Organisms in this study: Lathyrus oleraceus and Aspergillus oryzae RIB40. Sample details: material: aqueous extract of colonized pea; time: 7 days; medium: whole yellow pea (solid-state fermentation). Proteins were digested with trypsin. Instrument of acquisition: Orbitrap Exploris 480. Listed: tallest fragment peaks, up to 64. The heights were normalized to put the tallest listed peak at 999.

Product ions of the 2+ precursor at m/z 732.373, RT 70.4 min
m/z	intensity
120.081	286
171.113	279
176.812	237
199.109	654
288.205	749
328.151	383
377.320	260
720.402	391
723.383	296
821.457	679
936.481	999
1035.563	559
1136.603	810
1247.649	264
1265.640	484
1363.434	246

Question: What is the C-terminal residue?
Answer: It is arginine (R).

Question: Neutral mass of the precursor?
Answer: Evaluating 2 × (m/z − 1.00728) gives 1462.731 Da.

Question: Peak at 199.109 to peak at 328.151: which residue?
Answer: The residue matching the gap of 129.042 is glutamate (E), residue mass 129.043.

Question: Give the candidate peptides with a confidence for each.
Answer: TPETVDTFLGDLR (99%)

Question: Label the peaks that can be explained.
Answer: 120.081 (immonium F); 171.113 (a2); 199.109 (b2); 288.205 (y2); 328.151 (b3); 720.402 (y6); 821.457 (y7); 936.481 (y8); 1035.563 (y9); 1136.603 (y10); 1247.649 (y11-H2O); 1265.640 (y11)

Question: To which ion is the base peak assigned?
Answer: mz=936.481; ion=y8; description=the last 8 residues (DTFLGDLR), charge 1+

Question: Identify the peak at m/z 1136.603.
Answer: m/z 1136.603 is identified as y10, representing the last 10 residues (TVDTFLGDLR), charge 1+.

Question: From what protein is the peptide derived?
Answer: DNA, SC005 (AO090005000457, Q2USE5, Aspergillus oryzae), residues 279 to 291.